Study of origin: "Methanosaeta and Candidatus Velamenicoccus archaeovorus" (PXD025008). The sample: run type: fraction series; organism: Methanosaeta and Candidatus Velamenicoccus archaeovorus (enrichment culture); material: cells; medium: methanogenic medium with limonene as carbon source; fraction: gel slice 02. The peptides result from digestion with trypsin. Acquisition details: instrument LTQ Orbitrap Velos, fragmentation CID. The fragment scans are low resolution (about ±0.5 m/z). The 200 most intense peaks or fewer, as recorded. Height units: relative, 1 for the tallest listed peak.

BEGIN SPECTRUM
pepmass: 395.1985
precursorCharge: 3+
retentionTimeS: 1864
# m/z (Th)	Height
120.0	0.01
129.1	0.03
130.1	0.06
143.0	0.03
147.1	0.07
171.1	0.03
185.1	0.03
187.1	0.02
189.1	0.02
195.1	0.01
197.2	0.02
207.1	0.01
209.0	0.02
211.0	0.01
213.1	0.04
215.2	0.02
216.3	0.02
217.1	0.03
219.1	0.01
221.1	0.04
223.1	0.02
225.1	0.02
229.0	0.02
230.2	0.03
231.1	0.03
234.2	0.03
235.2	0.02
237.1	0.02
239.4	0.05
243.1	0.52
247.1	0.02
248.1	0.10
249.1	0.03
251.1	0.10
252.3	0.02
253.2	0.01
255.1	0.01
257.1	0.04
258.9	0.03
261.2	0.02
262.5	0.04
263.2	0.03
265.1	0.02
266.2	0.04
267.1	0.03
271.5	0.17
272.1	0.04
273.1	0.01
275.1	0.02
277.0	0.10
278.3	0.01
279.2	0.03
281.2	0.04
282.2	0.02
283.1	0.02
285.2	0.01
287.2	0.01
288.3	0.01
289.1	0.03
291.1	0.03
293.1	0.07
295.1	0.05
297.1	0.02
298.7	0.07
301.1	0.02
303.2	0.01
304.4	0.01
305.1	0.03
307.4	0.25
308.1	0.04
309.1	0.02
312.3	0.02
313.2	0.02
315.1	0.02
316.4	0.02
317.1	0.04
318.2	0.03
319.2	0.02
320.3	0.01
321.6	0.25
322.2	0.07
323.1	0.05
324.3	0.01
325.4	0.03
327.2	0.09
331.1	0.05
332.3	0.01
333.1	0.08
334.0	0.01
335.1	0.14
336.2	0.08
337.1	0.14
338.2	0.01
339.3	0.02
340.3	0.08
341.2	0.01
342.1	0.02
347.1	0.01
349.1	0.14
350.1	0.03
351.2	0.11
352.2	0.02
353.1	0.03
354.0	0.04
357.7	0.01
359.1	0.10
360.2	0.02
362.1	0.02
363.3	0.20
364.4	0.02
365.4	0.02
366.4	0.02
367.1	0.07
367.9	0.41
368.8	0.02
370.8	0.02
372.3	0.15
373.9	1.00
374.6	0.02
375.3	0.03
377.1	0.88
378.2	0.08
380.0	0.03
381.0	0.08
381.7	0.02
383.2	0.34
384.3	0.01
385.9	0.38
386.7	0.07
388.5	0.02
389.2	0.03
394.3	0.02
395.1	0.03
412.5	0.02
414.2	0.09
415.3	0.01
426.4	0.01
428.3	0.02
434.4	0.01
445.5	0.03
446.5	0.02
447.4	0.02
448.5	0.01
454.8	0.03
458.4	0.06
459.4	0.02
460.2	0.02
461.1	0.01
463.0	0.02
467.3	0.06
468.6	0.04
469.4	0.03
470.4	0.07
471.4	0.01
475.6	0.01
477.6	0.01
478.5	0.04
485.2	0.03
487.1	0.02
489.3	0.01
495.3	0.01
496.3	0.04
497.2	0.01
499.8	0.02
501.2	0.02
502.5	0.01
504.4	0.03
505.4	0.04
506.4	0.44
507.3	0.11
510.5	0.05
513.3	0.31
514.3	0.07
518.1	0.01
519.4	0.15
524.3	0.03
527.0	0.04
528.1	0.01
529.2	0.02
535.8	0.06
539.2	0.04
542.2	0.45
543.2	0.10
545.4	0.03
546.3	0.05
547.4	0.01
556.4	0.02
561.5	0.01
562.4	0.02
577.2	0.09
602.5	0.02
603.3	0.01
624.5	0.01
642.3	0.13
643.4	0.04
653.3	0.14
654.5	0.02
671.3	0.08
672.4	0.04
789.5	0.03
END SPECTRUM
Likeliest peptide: LHYVEM[+15.9949]FTK
Confidence: 99%
Mods: oxidation on M6
Formula: C55H82N12O15S
Calculated mass: 1182.5743 Da
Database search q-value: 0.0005
Measured neutral mass: 1182.574 Da
Order not fixed by the main ion series: L1-H2, M6-F7
Fragment annotation:
y1	147.1
y2	248.1
b2	251.1
y4^2	271.5
b5^2	321.6
y5-H2O^2	327.2
y6^2	385.9
b3	414.2
b3 13C	415.3
b4	513.3
b4 13C	514.3
b8^2	519.4
y4	542.2
y4 13C	543.2
b5	642.3
b5 13C	643.4
y5	671.3
y5 13C	672.4